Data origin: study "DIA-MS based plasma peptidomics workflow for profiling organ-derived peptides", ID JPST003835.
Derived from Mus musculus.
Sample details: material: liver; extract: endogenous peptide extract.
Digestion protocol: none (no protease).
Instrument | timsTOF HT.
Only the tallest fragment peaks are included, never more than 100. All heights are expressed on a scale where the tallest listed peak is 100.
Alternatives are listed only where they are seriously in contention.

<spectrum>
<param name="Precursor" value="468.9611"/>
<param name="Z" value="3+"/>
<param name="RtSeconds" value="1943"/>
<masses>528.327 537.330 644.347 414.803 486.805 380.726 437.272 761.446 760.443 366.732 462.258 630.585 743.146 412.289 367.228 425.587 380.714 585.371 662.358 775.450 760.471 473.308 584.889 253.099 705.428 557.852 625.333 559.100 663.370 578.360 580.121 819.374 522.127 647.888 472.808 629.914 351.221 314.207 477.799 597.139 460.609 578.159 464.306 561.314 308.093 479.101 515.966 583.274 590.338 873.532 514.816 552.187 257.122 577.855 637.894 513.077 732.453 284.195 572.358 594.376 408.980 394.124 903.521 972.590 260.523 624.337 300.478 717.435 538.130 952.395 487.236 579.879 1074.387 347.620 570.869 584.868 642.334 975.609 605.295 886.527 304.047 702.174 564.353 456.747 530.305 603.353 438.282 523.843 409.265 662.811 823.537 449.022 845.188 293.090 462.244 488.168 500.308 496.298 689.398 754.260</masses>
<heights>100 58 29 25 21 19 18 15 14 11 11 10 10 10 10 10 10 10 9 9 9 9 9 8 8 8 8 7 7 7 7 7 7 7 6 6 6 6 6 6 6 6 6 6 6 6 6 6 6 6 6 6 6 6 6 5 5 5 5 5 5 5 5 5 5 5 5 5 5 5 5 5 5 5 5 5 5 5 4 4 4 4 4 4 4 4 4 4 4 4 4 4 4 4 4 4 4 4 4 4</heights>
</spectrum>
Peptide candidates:
1. GLLKPGGHLVTLVT	0.90
PTMs: none; Formula: C65H113N17O17; Taxon: Mus musculus; Observed mass: 1403.861 Da; Order not fixed by the main ion series: G1-L3, P5-H8, L12-T14
Marked peaks:
* 284.195 = b3+
* 314.207 = y3-H2O+
* 380.726 = b8++
* 412.289 = b4+
* 437.272 = b9++
* 462.244 = int PGGHL
* 477.799 = b10-H2O++
* 486.805 = b10++
* 528.327 = b11-H2O++
* 537.330 = b11++
* 561.314 = int PGGHLV
* 584.868 = b12-H2O++
* 732.453 = a8+
* 760.443 = b8+
* 873.532 = b9+
* 972.590 = b10+